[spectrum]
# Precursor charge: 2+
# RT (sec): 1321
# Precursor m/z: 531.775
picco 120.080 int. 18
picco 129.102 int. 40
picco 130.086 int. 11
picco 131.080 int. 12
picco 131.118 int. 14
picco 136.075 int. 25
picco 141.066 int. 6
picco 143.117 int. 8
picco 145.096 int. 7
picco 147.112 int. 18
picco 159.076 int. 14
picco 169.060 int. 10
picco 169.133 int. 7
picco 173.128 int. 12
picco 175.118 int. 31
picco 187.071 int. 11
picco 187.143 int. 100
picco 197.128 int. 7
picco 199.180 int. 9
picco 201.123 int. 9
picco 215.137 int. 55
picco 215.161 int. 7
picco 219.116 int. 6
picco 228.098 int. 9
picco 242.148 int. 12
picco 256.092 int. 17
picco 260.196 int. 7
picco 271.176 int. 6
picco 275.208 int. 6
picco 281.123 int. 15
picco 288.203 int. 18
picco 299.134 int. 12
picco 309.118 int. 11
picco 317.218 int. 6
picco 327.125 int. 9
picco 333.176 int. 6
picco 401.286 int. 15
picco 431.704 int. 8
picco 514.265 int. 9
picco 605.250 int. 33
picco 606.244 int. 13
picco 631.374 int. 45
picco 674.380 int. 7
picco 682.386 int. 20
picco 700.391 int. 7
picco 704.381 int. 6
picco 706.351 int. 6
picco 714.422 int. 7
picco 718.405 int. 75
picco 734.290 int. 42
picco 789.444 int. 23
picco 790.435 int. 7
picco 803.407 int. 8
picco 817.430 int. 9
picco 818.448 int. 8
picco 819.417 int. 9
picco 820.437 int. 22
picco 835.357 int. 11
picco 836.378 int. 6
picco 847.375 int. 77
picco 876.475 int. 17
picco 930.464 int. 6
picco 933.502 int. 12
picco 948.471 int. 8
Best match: EGSASTEILR
Confidence: firm
PTMs: none
Molecular formula: C43H75N13O18
Matched intensity: 29%
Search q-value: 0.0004
Protein match: U5 small nuclear ribonucleoprotein 200 kDa helicase (snrp-200, Q9U2G0)
Fragment matches:
- 718.41: y6
- 631.37: y5
- 175.12: y1
- 789.44: y7
- 288.20: y2
- 876.48: y8
- 256.09: b3-H2O
- 401.29: y3
- 159.08: a2
- 933.50: y9
- 187.07: b2
- 169.06: b2-H2O
- 327.13: b4-H2O
- 700.39: y6-H2O
- 271.18: y2-NH3

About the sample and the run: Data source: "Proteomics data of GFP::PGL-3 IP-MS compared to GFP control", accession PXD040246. The sample derives from Caenorhabditis elegans. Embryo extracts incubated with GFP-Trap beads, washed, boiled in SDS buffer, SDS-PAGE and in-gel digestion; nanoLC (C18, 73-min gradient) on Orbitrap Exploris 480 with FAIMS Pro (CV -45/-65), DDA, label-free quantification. Proteolysis was carried out with trypsin. The measurements used Orbitrap Exploris 480 as the mass spectrometer and HCD for fragmentation.